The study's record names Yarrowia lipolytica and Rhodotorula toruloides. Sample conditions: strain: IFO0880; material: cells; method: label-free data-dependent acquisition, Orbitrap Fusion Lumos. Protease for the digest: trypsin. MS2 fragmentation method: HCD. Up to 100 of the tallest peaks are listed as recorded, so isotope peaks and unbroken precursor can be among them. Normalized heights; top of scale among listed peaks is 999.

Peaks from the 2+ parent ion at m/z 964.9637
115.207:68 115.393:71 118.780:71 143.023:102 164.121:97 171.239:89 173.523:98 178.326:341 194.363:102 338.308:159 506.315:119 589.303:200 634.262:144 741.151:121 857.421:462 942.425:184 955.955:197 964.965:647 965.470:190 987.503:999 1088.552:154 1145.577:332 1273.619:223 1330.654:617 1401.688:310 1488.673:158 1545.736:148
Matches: {"AGSPAGSAGGAGTPMGLSAGQAR": 0.90}
Calculated monoisotopic mass: 1927.9170 Da
Error: -2.2 ppm
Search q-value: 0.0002
Precursor neutral mass: 1927.913 Da
Labelled peaks:
| m/z | ion |
|---|---|
| 589.303 | y6 |
| 857.421 | y20++ |
| 942.425 | b13 |
| 955.955 | precursor-H2O++ |
| 964.965 | precursor++ |
| 965.470 | precursor++ iso1 |
| 987.503 | y10 |
| 1088.552 | y11 |
| 1145.577 | y12 |
| 1273.619 | y14 |
| 1330.654 | y15 |
| 1401.688 | y16 |
| 1545.736 | y18 |